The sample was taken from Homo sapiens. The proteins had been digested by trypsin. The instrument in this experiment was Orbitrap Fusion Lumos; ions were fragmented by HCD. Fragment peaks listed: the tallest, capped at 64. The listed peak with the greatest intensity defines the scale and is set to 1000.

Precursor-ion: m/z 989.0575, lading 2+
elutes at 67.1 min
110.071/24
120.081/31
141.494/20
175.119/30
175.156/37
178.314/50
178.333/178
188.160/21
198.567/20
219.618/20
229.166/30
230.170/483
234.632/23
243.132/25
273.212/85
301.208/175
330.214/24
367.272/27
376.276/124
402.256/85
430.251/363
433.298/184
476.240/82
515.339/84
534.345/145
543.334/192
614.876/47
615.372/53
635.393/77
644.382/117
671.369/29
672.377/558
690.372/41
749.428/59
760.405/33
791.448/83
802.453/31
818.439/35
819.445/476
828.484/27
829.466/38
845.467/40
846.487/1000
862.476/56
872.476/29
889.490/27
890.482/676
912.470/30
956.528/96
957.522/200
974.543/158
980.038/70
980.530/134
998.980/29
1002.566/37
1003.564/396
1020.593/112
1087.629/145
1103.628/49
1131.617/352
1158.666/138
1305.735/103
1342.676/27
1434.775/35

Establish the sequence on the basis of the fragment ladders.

The precursor has m/z 989.0575 and charge 2+, which gives a neutral mass of 1976.100 Da.

Take water plus a proton (19.018) as the start and read the y series from the C-terminus:
y1 376.276: +357.258 = K(+229.16)
y2 433.298: +57.022 = G
y3 534.345: +101.047 = T
y4 635.393: +101.048 = T
y5 749.428: +114.035 = N
y6 846.487: +97.059 = P
y7 974.543: +128.056 = Q
y8 1087.629: +113.086 = L/I
y9 1158.666: +71.037 = A
y10 1305.735: +147.069 = F
y11 1434.775: +129.040 = E
Last y -> MH+ (whole peptide): 542.33 = a stretch that the mass alone does not identify

b-ion series, N-terminus onward, starting at 1.007 (a proton):
b1 301.208: +300.201 = A with the terminal +229.16
b2 430.251: +129.043 = E
b3 543.334: +113.083 = L/I
b4 672.377: +129.043 = E
b5 819.445: +147.068 = F
b6 890.482: +71.037 = A
b7 1003.564: +113.082 = L/I
b8 1131.617: +128.053 = Q

Match: (+229.16)-AELEFAIQPNTTGK(+229.16), calculated mass 1976.098 Da. These steps cannot tell L from I.

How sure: 0.99
Ions assigned:
m/z 120.081: F immonium
m/z 230.170: intact tag
m/z 243.132: EL internal
m/z 273.212: a1
m/z 301.208: b1
m/z 376.276: y1
m/z 402.256: a2
m/z 430.251: b2
m/z 433.298: y2
m/z 515.339: a3
m/z 534.345: y3
m/z 543.334: b3
m/z 635.393: y4
m/z 644.382: a4
m/z 672.377: b4
m/z 749.428: y5
m/z 791.448: a5
m/z 819.445: b5
m/z 828.484: y6-H2O
m/z 829.466: y6-NH3
m/z 846.487: y6
m/z 872.476: b6-H2O
m/z 890.482: b6
m/z 956.528: y7-H2O
m/z 957.522: y7-NH3
m/z 974.543: y7
m/z 1003.564: b7
m/z 1087.629: y8
m/z 1103.628: a8
m/z 1131.617: b8
m/z 1158.666: y9
m/z 1305.735: y10
m/z 1434.775: y11